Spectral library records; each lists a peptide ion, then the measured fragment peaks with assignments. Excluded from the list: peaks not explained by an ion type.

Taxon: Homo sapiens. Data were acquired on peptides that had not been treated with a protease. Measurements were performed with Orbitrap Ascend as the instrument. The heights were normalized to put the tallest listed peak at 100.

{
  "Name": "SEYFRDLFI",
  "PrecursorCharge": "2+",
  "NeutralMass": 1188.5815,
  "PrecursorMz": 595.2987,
  "msms": [[120.081, 75, "Imm-F"], [132.102, 15, "y1"], [136.076, 19, "Imm-Y"], [189.087, 30, "a2"], [217.082, 26, "b2"], [279.171, 23, "y2"], [798.344, 37, "b6"], [810.452, 35, "y6"], [883.430, 41, "a7"], [911.426, 89, "b7"], [973.514, 100, "y7"], [1030.498, 35, "a8"], [1058.494, 52, "b8"]]
}
Conf.: confident